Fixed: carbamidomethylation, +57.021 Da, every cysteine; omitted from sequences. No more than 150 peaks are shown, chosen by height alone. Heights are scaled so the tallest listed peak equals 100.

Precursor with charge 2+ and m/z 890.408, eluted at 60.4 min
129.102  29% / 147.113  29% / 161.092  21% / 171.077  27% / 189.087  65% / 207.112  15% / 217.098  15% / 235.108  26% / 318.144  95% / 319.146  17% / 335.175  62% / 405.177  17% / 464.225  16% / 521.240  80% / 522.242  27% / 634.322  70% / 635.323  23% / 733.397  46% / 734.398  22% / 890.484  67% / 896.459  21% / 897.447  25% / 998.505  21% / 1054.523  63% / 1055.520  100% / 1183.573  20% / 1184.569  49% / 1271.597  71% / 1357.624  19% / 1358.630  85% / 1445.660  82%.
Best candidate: STFSSSEGTYVLGEGMK (99%)
Matched intensity: 68%
Interpreted peaks: 129.102 -> y1-H2O; 147.113 -> y1; 161.092 -> a2; 171.077 -> b2-H2O; 189.087 -> b2; 207.112 -> FS-CO internal; 217.098 -> FS-H2O internal; 235.108 -> FS internal; 318.144 -> b3-H2O; 319.146 -> b3-H2O 13C; 335.175 -> y3; 405.177 -> b4-H2O; 464.225 -> y4; 521.240 -> y5; 522.242 -> y5 13C; 634.322 -> y6; 635.323 -> y6 13C; 733.397 -> y7; 734.398 -> y7 13C; 896.459 -> y8; 1054.523 -> y10; 1183.573 -> y11; 1357.624 -> y13; 1445.660 -> b14

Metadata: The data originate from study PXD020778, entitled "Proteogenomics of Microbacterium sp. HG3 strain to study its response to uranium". Sampled organism(s): Microbacterium sp. Experimental condition: strain: HG3. Protease: trypsin. Spectra from Q Exactive HF.